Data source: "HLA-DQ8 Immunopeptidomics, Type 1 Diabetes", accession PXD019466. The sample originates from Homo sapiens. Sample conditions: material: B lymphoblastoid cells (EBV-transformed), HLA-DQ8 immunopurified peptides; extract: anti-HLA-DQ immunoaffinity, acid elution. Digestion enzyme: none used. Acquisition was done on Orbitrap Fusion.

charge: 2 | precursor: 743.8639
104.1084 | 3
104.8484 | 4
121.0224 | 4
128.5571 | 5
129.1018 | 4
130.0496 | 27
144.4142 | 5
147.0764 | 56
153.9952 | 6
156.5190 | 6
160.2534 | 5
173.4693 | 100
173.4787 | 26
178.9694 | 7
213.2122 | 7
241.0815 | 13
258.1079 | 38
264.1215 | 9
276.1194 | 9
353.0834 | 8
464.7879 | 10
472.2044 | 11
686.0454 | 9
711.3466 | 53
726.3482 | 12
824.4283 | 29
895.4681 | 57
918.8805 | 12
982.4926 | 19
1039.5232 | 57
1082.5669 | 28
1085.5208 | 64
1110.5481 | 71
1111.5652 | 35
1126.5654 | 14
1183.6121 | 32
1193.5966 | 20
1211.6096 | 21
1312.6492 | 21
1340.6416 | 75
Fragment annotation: [(147.0764, "y1"), (276.1194, "y2"), (711.3466, "b5"), (824.4283, "b6"), (895.4681, "b7"), (982.4926, "b8"), (1039.5232, "b9"), (1110.5481, "b10"), (1211.6096, "b11"), (1340.6416, "b12"), (130.0496, "y1-17"), (258.1079, "y2-18"), (1193.5966, "b11-18"), (1082.5669, "a10"), (1183.6121, "a11"), (1312.6492, "a12")]
Candidates:
- IYRYDLASGATEQ [almost certain]
PTMs: none
Precursor mass error: +2.2 ppm
Cleavages seen: 8 of 12
Order not fixed by the main ion series: I1-D5